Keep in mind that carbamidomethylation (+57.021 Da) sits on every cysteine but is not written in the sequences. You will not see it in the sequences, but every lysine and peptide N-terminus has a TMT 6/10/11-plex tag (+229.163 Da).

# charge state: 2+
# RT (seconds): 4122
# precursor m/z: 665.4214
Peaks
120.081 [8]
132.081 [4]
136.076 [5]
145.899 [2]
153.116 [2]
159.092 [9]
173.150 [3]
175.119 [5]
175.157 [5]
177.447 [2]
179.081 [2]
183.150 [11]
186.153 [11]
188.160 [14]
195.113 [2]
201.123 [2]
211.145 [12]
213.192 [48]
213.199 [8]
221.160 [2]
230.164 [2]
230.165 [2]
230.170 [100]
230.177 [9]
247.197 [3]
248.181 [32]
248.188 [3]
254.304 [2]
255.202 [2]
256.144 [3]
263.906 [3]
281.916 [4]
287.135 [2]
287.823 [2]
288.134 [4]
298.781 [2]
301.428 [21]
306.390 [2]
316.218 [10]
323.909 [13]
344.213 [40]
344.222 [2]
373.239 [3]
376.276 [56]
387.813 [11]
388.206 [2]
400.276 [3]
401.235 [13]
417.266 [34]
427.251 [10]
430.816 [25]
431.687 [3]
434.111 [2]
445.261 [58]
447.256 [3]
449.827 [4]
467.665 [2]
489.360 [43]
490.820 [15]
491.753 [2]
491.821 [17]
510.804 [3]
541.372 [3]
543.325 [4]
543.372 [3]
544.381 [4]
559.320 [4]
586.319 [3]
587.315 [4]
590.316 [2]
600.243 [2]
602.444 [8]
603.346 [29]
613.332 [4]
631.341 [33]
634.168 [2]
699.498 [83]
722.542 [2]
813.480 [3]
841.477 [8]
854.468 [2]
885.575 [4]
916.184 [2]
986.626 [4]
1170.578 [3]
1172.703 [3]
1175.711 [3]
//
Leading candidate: NTWPILK
Est. probability: 99%
Modified residues: only the fixed ones
Elemental formula: C58[13C]8H106N12[15N]2O14
Theoretical neutral mass: 1328.8222 Da
Explained intensity: 59%
Protein's organism: Mus musculus
Residues the ladder does not order: none
Fragment assignments:
376.276	y1
489.360	y2
602.444	y3
699.498	y4
885.575	y5
986.626	y6
344.213	b1
445.261	b2
631.341	b3
841.477	b5
427.251	b2-18
613.332	b3-18
316.218	a1
417.266	a2
603.346	a3
813.480	a5
183.150	int PI-28
211.145	int PI
288.134	int TW
159.092	Imm-W
230.170	cleaved tag

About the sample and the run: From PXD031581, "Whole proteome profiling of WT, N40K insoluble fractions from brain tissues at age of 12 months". Organism of origin: Mus musculus. The sample: run type: fraction series; material: hippocampus; time: 12 months of age; extract: RIPA-insoluble fraction (8 M urea, 2% SDS); tmt mix: wild type and N40K transgenic; fraction: 32. Digestion enzyme: trypsin. Instrument: Q Exactive HF, HCD.